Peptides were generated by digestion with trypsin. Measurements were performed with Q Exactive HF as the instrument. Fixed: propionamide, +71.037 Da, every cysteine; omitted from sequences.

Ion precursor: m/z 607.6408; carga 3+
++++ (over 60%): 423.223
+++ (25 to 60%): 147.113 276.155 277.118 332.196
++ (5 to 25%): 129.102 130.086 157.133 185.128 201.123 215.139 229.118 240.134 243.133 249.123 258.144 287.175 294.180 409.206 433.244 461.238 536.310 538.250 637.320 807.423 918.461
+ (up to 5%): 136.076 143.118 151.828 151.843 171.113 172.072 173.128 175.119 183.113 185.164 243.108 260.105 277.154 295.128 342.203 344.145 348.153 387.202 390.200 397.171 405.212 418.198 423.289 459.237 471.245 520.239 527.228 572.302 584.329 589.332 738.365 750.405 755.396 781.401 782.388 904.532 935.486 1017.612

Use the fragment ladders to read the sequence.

The precursor ion at m/z 607.6408 carries charge 3+, so its neutral mass is 1819.901 Da.

The y series goes from the C-terminus, and its starting value is water plus a proton (19.018):
y1 147.113: +128.095 = K
y2 294.180: +147.067 = F
y3 409.206: +115.026 = D
y4 538.250: +129.044 = E
y5 637.320: +99.070 = V
y6 750.405: +113.085 = L/I
y7 807.423: +57.018 = G
y8 935.486: +128.063 = Q
The last y ion falls 885.42 short of MH+, which corresponds to unidentified residues

Series: b; read from: N-terminus; start: a proton (1.007):
b2 243.133: +242.126 = tentatively E + L/I, or K + N, order unknown
b3 342.203: +99.070 = V
b4 471.245: +129.042 = E
b5 584.329: +113.084 = L/I
b7 755.396: +171.067 = tentatively G + N, order unknown

Across the two ladders, b 755.396 to the complement of y 935.486: 131.03 = M

Putting the steps together: {242.126}VEL{171.067}MQGLVEDFK. This is not a full sequence. Any L could be I.

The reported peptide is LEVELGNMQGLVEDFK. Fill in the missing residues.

242.126 Da is LE, whose residues add up to 242.127.
171.067 Da is GN, whose residues add up to 171.064.
Peptide mass: 1819.903 Da (calculated).

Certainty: almost certain
Labelled peaks: 147.113: y1 | 807.423: y7 | 129.102: y1-H2O | 294.180: y2 | 243.133: b2 | 637.320: y5 | 215.139: a2 | 538.250: y4 | 130.086: y1-NH3 | 918.461: y8-NH3 | 409.206: y3 | 755.396: b7 | 471.245: b4 | 342.203: b3 | 935.486: y8 | 750.405: y6 | 738.365: b7-NH3 | 584.329: b5 | 459.237: y8-H2O²⁺ | 520.239: y4-H2O | 344.145: int. VED | 277.154: y2-NH3